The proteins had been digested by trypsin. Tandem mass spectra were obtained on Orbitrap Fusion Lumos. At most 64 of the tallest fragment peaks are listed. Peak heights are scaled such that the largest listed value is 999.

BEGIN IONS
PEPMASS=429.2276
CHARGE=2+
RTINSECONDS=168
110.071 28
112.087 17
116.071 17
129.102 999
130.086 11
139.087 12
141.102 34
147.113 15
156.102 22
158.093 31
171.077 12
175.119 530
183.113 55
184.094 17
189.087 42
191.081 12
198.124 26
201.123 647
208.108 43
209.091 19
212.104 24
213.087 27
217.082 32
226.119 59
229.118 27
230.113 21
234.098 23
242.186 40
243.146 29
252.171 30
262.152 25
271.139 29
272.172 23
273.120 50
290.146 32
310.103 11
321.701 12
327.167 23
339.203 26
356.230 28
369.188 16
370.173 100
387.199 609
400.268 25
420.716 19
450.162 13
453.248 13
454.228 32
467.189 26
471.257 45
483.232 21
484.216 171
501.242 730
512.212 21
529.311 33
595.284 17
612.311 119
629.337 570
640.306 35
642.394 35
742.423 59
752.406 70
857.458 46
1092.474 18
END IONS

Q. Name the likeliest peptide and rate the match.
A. DLKNPDR (confidence 0.99)

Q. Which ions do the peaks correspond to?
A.
  175.119 y1
  290.146 y2
  387.199 y3
  501.242 y4
  629.337 y5
  742.423 y6
  229.118 b2
  471.257 b4
  158.093 y1-NH3
  273.120 y2-NH3
  369.188 y3-H2O
  370.173 y3-NH3
  483.232 y4-H2O
  484.216 y4-NH3
  612.311 y5-NH3
  339.203 b3-H2O
  453.248 b4-H2O
  454.228 b4-NH3
  201.123 a2
  420.716 parent-NH3++
  212.104 int. NP
  213.087 int. PD
  242.186 int. LK
  243.146 int. KN
  356.230 int. LKN
  112.087 immonium R-NH3

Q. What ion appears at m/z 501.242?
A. m/z 501.242: y4, the last 4 residues (NPDR), charge 1+.